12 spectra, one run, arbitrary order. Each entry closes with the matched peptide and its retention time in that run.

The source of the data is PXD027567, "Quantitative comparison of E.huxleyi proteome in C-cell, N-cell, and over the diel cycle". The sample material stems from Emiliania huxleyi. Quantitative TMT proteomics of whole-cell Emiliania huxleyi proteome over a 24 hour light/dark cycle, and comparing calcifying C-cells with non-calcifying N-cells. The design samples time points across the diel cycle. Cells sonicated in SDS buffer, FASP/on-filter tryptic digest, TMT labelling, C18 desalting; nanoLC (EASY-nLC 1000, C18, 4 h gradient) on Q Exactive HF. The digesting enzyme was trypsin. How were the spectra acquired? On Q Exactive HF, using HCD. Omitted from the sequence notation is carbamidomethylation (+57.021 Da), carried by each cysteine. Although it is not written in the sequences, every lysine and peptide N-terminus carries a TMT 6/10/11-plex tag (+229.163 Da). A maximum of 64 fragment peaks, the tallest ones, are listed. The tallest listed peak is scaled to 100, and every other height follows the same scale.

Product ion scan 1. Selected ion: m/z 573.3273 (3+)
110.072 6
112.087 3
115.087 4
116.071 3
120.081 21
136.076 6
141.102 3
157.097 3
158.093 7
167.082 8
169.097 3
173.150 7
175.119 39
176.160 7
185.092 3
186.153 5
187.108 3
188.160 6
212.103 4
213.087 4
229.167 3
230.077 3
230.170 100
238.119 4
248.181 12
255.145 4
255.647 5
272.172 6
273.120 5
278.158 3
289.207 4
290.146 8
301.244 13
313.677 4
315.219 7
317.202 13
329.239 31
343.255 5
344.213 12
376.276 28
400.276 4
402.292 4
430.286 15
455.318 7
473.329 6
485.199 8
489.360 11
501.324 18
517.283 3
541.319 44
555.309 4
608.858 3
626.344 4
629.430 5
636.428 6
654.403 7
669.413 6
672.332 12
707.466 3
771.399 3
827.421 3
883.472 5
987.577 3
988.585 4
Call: NPNASNPSAFLK - near certain, 99%
Matched peaks:
| m/z | ion |
|---|---|
| 120.081 | immonium F |
| 230.170 | whole tag |
| 344.213 | b1 |
| 376.276 | y1 |
| 489.360 | y2 |
| 555.309 | b3 |
| 626.344 | b4 |
| 636.428 | y3 |
| 707.466 | y4 |
| 827.421 | b6 |
| 987.577 | y7-H2O |
| 988.585 | y7-H2O isotope |
RT: 116.2 min

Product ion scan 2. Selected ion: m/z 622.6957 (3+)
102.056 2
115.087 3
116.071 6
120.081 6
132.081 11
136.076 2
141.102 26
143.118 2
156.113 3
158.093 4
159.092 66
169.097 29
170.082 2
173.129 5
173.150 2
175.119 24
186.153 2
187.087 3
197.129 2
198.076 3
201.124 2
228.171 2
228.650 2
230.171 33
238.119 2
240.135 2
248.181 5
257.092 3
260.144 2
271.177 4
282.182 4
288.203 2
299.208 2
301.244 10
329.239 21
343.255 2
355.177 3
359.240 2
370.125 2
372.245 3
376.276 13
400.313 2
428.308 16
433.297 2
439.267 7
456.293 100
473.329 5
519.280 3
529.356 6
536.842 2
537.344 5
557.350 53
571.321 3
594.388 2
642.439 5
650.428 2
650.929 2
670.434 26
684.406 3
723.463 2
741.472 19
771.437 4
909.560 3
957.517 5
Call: VVEIAPAWSLDPALR - near certain, 99%
Matched peaks:
| m/z | ion |
|---|---|
| 102.056 | immonium E |
| 141.102 | int(AP-CO) |
| 158.093 | y1-NH3 |
| 159.092 | immonium W |
| 169.097 | int(AP) |
| 173.129 | int(SL-CO) |
| 175.119 | y1 |
| 201.124 | int(SL) |
| 228.650 | y4++ |
| 230.171 | whole tag |
| 240.135 | int(APA) |
| 271.177 | y2-NH3 |
| 282.182 | int(IAP) |
| 288.203 | y2 |
| 301.244 | a1 |
| 329.239 | b1 |
| 355.177 | int(PAW) |
| 359.240 | y3 |
| 400.313 | a2 |
| 428.308 | b2 |
| 439.267 | y4-NH3 |
| 456.293 | y4 |
| 529.356 | a3 |
| 557.350 | b3 |
| 571.321 | y5 |
| 642.439 | a4 |
| 670.434 | b4 |
| 684.406 | y6 |
| 723.463 | b5-H2O |
| 741.472 | b5 |
| 771.437 | y7 |
| 909.560 | b7 |
| 957.517 | y8 |
RT: 215.8 min

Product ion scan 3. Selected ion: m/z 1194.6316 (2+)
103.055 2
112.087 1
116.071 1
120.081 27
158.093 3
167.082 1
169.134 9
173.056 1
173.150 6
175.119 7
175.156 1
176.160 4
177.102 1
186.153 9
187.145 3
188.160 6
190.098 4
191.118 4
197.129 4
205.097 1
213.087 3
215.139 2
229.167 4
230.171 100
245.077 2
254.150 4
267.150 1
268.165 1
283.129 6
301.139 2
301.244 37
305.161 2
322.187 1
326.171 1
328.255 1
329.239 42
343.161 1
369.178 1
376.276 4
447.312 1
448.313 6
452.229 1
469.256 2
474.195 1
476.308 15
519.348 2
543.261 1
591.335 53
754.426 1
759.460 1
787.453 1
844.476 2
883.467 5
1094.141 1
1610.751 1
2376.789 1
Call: VFDPVGFATLGGDETLAFFR - near certain, 99%
Matched peaks:
| m/z | ion |
|---|---|
| 112.087 | immonium R-NH3 |
| 120.081 | immonium F |
| 158.093 | y1-NH3 |
| 169.134 | int(PV-CO) |
| 173.056 | int(GD) |
| 175.119 | y1 |
| 177.102 | int(GF-CO) |
| 187.145 | int(TL-CO) |
| 197.129 | int(PV) |
| 205.097 | int(GF) |
| 213.087 | int(DP) |
| 215.139 | int(TL) |
| 230.171 | whole tag |
| 245.077 | int(DE) |
| 254.150 | int(PVG) |
| 301.244 | a1 |
| 305.161 | y2-NH3 |
| 322.187 | y2 |
| 329.239 | b1 |
| 343.161 | int(LGGD) |
| 369.178 | int(DPVG) |
| 448.313 | a2 |
| 452.229 | y3-NH3 |
| 469.256 | y3 |
| 476.308 | b2 |
| 591.335 | b3 |
| 754.426 | y6 |
| 759.460 | a5 |
| 787.453 | b5 |
| 844.476 | b6 |
| 883.467 | y7 |
RT: 243.7 min

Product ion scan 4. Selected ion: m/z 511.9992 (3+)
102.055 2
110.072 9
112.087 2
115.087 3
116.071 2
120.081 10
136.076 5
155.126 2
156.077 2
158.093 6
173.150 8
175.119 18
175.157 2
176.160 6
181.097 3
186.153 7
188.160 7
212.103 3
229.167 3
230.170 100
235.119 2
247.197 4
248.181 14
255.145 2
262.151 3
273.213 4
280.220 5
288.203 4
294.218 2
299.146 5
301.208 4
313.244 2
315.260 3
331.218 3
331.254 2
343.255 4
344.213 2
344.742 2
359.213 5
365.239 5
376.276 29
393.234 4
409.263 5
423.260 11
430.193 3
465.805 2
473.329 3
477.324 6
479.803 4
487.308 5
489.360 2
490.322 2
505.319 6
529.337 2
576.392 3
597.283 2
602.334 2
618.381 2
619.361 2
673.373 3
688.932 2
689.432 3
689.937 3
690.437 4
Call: EKELVTK - near certain, 98%
Matched peaks:
| m/z | ion |
|---|---|
| 102.055 | immonium E |
| 230.170 | whole tag |
| 331.218 | a1 |
| 359.213 | b1 |
| 376.276 | y1 |
| 423.260 | b3++ |
| 477.324 | y2 |
| 479.803 | b4++ |
| 529.337 | b5++ |
| 576.392 | y3 |
RT: 61.4 min

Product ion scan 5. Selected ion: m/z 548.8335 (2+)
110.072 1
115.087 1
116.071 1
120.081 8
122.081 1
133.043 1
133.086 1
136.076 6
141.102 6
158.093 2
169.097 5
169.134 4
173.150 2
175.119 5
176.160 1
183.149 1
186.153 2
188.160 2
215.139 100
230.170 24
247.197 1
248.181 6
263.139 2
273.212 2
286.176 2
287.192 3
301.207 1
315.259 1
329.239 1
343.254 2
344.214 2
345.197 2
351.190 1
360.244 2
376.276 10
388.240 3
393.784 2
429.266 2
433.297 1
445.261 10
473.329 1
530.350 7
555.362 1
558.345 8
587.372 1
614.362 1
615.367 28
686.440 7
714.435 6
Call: GTGIGVPAPV - near certain, 99%
Matched peaks:
| m/z | ion |
|---|---|
| 141.102 | int(PA-CO) |
| 169.097 | int(PA) |
| 215.139 | y2 |
| 230.170 | whole tag |
| 286.176 | y3 |
| 287.192 | b1 |
| 360.244 | a2 |
| 388.240 | b2 |
| 445.261 | b3 |
| 530.350 | a4 |
| 558.345 | b4 |
| 587.372 | a5 |
| 615.367 | b5 |
| 686.440 | a6 |
| 714.435 | b6 |
RT: 141.3 min

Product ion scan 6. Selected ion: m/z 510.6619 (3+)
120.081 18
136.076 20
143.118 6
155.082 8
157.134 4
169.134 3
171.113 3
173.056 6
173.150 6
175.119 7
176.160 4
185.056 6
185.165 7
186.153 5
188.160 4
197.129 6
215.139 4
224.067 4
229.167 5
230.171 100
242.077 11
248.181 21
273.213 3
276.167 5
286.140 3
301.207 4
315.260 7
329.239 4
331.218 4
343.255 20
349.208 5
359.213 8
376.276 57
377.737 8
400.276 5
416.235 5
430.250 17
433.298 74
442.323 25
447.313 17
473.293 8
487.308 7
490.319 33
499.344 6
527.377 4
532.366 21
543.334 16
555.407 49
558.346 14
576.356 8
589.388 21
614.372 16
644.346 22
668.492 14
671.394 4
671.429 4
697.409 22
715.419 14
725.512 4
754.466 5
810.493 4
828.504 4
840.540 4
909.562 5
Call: LVLLGDSAVGK - near certain, 99%
Matched peaks:
| m/z | ion |
|---|---|
| 230.171 | whole tag |
| 286.140 | int(LGD) |
| 315.260 | a1 |
| 343.255 | b1 |
| 376.276 | y1 |
| 433.298 | y2 |
| 442.323 | b2 |
| 532.366 | y3 |
| 555.407 | b3 |
| 668.492 | b4 |
| 725.512 | b5 |
| 840.540 | b6 |
| 909.562 | b7-H2O |
Apparently also in the isolation window: EALATLIVNK/3 at m/z 510.66, with b2 430.250, y2 490.319, b3 543.334, y3 589.388, b4 614.372, b5 715.419, b6 828.504
RT: 176.0 min

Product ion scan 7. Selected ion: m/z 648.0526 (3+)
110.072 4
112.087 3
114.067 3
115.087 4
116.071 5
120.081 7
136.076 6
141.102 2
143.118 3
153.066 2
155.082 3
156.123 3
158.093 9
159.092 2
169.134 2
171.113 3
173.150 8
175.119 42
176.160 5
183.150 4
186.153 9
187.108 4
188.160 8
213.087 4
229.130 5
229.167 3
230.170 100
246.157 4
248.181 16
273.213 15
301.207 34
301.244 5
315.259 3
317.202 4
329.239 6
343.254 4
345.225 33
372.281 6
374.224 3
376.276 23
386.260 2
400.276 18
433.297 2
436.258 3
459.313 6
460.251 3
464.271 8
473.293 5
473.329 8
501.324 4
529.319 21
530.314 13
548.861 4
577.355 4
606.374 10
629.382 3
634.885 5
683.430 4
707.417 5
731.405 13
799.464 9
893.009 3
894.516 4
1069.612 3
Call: AVEPLKDGLTDVAR - near certain, 99%
Matched peaks:
| m/z | ion |
|---|---|
| 112.087 | immonium R-NH3 |
| 143.118 | int(GL-CO) |
| 158.093 | y1-NH3 |
| 171.113 | int(GL) |
| 175.119 | y1 |
| 229.130 | y2-NH3 |
| 230.170 | whole tag |
| 246.157 | y2 |
| 273.213 | a1 |
| 301.207 | b1 |
| 345.225 | y3 |
| 372.281 | a2 |
| 400.276 | b2 |
| 460.251 | y4 |
| 473.293 | int(KD) |
| 501.324 | a3 |
| 529.319 | b3 |
| 530.314 | int(KDG) |
| 548.861 | b6++ |
| 606.374 | b7++ |
| 634.885 | b8++ |
| 683.430 | int(PLKD) |
| 707.417 | y11++ |
| 731.405 | y7 |
| 799.464 | b11++ |
RT: 136.9 min

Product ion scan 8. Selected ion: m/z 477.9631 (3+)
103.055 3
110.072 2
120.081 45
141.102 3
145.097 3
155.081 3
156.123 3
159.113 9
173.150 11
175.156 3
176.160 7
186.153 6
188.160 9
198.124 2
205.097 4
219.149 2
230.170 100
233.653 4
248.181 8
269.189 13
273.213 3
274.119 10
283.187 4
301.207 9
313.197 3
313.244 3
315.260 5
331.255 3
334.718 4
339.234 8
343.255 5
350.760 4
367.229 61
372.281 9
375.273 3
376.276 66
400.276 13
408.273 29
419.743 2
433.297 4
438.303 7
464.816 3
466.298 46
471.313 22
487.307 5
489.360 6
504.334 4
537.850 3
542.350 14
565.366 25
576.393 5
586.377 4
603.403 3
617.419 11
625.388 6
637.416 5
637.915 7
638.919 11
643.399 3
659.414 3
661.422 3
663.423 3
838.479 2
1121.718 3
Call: HVVFGSVTK - near certain, 99%
Matched peaks:
| m/z | ion |
|---|---|
| 110.072 | immonium H |
| 120.081 | immonium F |
| 205.097 | int(FG) |
| 230.170 | whole tag |
| 233.653 | b2++ |
| 283.187 | b3++ |
| 339.234 | a1 |
| 367.229 | b1 |
| 376.276 | y1 |
| 419.743 | b6-H2O++ |
| 438.303 | a2 |
| 466.298 | b2 |
| 565.366 | b3 |
| 576.393 | y3 |
| 663.423 | y4 |
| 838.479 | b6-H2O |
RT: 78.8 min

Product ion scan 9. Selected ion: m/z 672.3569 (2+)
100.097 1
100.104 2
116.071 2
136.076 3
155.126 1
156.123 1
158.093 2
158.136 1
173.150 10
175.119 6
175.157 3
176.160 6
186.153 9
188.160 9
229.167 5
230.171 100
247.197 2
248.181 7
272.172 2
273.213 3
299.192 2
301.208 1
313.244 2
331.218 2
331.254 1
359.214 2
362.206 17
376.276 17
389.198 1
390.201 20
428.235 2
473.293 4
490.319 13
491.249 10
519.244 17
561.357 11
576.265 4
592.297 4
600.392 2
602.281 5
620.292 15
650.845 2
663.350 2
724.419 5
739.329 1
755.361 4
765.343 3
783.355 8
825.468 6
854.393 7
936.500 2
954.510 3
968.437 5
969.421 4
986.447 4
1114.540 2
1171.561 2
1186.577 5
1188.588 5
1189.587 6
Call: CETYANK - near certain, 99%
Matched peaks:
| m/z | ion |
|---|---|
| 136.076 | immonium Y |
| 230.171 | whole tag |
| 362.206 | a1 |
| 376.276 | y1 |
| 390.201 | b1 |
| 473.293 | y2-NH3 |
| 490.319 | y2 |
| 491.249 | a2 |
| 519.244 | b2 |
| 561.357 | y3 |
| 592.297 | a3 |
| 602.281 | b3-H2O |
| 620.292 | b3 |
| 663.350 | parent-H2O++ |
| 724.419 | y4 |
| 755.361 | a4 |
| 765.343 | b4-H2O |
| 783.355 | b4 |
| 825.468 | y5 |
| 854.393 | b5 |
| 936.500 | y6-H2O |
| 954.510 | y6 |
| 968.437 | b6 |
RT: 30.1 min

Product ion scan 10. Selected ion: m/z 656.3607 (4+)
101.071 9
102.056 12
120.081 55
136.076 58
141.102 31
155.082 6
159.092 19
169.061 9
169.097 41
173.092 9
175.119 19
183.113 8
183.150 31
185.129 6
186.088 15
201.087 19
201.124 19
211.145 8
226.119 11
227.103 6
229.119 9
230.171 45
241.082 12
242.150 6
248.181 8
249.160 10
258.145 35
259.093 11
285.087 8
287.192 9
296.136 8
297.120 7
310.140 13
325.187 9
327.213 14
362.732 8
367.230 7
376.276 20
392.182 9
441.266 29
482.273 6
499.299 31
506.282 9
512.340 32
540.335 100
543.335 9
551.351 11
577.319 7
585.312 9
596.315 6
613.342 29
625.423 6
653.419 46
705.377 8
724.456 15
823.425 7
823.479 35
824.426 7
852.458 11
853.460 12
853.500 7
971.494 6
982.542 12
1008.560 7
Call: GPGVLAEEYLDIQGQPINPQVR - near certain, 99%
Matched peaks:
| m/z | ion |
|---|---|
| 101.071 | immonium Q |
| 102.056 | immonium E |
| 136.076 | immonium Y |
| 175.119 | y1 |
| 230.171 | whole tag |
| 287.192 | b1 |
| 325.187 | int(PIN) |
| 392.182 | int(YLD) |
| 441.266 | b3 |
| 482.273 | y4-NH3 |
| 499.299 | y4 |
| 512.340 | a4 |
| 540.335 | b4 |
| 596.315 | y5-NH3 |
| 613.342 | y5 |
| 625.423 | a5 |
| 653.419 | b5 |
| 724.456 | b6 |
| 823.479 | y7 |
| 853.500 | b7 |
| 982.542 | b8 |
| 1008.560 | y9 |
RT: 203.9 min

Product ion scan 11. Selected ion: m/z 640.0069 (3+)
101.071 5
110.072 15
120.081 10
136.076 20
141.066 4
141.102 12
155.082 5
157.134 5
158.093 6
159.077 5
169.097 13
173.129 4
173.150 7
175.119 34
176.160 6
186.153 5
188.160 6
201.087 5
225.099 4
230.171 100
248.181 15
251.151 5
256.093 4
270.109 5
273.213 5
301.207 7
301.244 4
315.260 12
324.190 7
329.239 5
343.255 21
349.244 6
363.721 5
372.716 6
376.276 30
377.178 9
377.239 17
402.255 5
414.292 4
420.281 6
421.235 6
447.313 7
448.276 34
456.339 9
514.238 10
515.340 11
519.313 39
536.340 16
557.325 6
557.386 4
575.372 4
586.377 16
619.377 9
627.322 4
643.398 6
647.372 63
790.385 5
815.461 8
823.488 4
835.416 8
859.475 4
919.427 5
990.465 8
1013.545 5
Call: FAAQPAIAEYLHSDR - near certain, 99%
Matched peaks:
| m/z | ion |
|---|---|
| 101.071 | immonium Q |
| 110.072 | immonium H |
| 120.081 | immonium F |
| 136.076 | immonium Y |
| 141.102 | int(PA-CO) |
| 158.093 | y1-NH3 |
| 169.097 | int(PA) |
| 175.119 | y1 |
| 201.087 | int(AE) |
| 225.099 | int(HS) |
| 230.171 | whole tag |
| 251.151 | int(LH) |
| 349.244 | a1 |
| 377.178 | y3 |
| 377.239 | b1 |
| 420.281 | a2 |
| 448.276 | b2 |
| 514.238 | y4 |
| 519.313 | b3 |
| 619.377 | a4 |
| 627.322 | y5 |
| 647.372 | b4 |
| 790.385 | y6 |
| 815.461 | b6 |
| 919.427 | y7 |
| 990.465 | y8 |
RT: 156.3 min

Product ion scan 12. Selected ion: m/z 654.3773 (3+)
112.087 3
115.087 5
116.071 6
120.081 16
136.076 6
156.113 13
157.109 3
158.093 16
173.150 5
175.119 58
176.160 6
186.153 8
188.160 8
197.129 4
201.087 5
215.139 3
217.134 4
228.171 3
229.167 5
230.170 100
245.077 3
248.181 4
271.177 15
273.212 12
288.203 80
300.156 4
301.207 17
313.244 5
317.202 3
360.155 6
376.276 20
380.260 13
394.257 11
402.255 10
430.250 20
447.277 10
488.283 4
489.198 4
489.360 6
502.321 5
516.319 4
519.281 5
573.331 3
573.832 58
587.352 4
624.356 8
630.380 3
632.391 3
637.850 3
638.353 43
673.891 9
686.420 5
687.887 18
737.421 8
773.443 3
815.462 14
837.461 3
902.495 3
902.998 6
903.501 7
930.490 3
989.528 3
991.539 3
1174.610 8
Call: AEKPFDEVVAELR - near certain, 99%
Matched peaks:
| m/z | ion |
|---|---|
| 112.087 | immonium R-NH3 |
| 120.081 | immonium F |
| 157.109 | y1-H2O |
| 158.093 | y1-NH3 |
| 175.119 | y1 |
| 201.087 | int(AE) |
| 230.170 | whole tag |
| 245.077 | int(DE) |
| 271.177 | y2-NH3 |
| 273.212 | a1 |
| 288.203 | y2 |
| 300.156 | int(VAE) |
| 301.207 | b1 |
| 360.155 | int(PFD) |
| 394.257 | b3++ |
| 402.255 | a2 |
| 430.250 | b2 |
| 488.283 | y4 |
| 489.198 | int(PFDE) |
| 516.319 | b5++ |
| 573.832 | b6++ |
| 587.352 | y5 |
| 638.353 | b7++ |
| 686.420 | y6 |
| 687.887 | b8++ |
| 737.421 | b9++ |
| 815.462 | y7 |
| 837.461 | b11++ |
| 930.490 | y8 |
| 1174.610 | y10 |
RT: 172.2 min